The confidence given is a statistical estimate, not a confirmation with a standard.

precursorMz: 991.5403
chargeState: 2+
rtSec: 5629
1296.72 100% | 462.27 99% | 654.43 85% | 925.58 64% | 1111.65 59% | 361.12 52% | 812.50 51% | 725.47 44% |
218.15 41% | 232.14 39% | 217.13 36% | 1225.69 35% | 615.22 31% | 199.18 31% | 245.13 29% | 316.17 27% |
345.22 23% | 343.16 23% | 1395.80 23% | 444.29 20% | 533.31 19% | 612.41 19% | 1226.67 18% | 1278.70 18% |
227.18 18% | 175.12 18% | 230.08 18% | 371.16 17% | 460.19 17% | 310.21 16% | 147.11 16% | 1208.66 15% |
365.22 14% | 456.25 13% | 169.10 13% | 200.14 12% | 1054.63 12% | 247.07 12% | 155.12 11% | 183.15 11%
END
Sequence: IINDMVANGELSAPIVIGR
Match probability: 99%
Could also be: none close
Modifications: none; Share of listed intensity explained: 66%; Source protein: Urocanate hydratase (hutU, A0A0B6ADB8); Order not fixed by the main ion series: N3-D4, P14-I15
Peak annotations:
y13: 1296.72
y6: 654.43
y9: 925.58
y11: 1111.65
internal NDM: 361.12
y8: 812.50
y7: 725.47
y2: 232.14
y12: 1225.69
a2: 199.18
y3: 345.22
internal IND: 343.16
y14: 1395.80
y4: 444.29
b2: 227.18
y1: 175.12
internal ND: 230.08
internal NDMV: 460.19
internal PIV: 310.21
y12-NH3: 1208.66
b4: 456.25
internal AP: 169.10
y10: 1054.63
internal DM: 247.07

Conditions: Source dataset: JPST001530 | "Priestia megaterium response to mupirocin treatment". Organism: Priestia megaterium NBRC 15308 = ATCC 14581. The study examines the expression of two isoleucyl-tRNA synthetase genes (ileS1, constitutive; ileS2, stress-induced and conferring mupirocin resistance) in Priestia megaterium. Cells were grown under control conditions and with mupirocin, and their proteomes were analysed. The sample: strain: NBRC 15308 (ATCC 14581). The protease here was trypsin. Spectrometer: Q Exactive.